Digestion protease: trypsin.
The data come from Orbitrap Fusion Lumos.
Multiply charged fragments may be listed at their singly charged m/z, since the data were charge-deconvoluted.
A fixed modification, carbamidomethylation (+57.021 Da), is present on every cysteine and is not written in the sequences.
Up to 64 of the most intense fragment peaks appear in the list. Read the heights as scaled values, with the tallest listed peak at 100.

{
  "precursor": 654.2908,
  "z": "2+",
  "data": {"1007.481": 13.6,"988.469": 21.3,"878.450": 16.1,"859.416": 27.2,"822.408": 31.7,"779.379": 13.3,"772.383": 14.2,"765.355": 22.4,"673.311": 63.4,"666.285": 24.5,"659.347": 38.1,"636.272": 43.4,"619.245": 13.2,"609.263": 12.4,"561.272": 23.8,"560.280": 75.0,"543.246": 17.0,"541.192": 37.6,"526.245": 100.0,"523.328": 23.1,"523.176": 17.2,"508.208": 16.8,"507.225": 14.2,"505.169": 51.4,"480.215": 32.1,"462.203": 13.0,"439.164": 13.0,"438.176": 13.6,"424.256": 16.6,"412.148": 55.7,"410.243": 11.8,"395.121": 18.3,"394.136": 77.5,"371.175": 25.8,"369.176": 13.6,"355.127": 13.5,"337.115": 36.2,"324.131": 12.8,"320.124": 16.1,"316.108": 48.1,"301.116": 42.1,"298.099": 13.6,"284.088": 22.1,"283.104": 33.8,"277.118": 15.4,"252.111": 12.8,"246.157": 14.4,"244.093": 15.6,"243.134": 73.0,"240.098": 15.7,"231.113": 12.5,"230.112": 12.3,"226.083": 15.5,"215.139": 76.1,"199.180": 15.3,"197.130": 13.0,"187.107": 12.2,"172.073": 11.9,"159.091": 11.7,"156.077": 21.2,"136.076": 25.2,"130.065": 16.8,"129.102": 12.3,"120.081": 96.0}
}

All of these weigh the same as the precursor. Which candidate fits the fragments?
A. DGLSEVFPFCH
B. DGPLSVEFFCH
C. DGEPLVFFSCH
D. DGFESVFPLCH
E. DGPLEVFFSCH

Chosen: D (DGFESVFPLCH).

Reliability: 99%
Matched peaks: imm. F = 120.081, y1 = 156.077, y2-H2O = 298.099, y2 = 316.108, b3 = 320.124, internal PLC = 371.175, y4 = 526.245, y5 = 673.311, y6 = 772.383, y7 = 859.416